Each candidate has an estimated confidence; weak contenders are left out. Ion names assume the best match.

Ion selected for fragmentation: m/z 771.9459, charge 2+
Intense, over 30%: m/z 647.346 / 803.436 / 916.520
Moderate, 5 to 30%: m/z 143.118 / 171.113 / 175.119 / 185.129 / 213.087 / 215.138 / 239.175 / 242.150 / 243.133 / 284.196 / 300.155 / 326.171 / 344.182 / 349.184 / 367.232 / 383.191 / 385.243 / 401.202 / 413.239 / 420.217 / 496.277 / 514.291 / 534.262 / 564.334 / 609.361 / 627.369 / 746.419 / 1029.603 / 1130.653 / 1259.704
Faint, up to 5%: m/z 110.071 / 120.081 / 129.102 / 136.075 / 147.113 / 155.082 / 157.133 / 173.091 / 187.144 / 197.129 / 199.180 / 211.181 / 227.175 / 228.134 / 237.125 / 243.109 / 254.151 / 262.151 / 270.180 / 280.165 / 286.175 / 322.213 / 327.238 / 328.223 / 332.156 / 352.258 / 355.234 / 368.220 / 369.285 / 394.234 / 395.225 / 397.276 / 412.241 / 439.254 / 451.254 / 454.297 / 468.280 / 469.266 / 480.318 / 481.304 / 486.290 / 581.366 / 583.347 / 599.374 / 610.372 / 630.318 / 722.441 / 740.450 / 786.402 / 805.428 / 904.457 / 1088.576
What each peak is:
ion	m/z
a2	143.118
b2	171.113
y1	175.119
int TL-CO	187.144
int TL-H2O	197.129
int LL-CO	199.180
int TL	215.138
int LL	227.175
int LN	228.134
int LE	243.133
y2	262.151
int LGV	270.180
b3	284.196
int GLE	300.155
int LET-H2O	326.171
int TLL	328.223
y3-NH3	332.156
int LET	344.182
y3	349.184
a4	385.243
b4-H2O	395.225
int GLET	401.202
b4	413.239
y4	420.217
a5	486.290
b5-H2O	496.277
b5	514.291
y5	534.262
a6	599.374
b6-H2O	609.361
b6	627.369
y6-NH3	630.318
y6	647.346
b7-H2O	722.441
b7	740.450
y7	746.419
y8-NH3	786.402
y8	803.436
y9	916.520
y10	1029.603
y11	1130.653
y12	1259.704
Best candidate: LGLETLLGVLNASSR, probability 99%
Mods: none
Formula: C67H119N19O22
Matched intensity: 80%
Bonds covered: 13 of 14
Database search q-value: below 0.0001
Residues the ladder does not order: L1-G2

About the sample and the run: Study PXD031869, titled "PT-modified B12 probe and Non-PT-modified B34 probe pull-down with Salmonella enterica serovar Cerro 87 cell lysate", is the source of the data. The sample is from Salmonella enterica subsp. enterica serovar Cerro. Recorded for this sample: strain: Cerro 87; material: cell lysate pull-down; medium: LB; treatment: PT-modified DNA probe B12 pull-down. Proteins were cut into peptides with trypsin. Instrument = Q Exactive.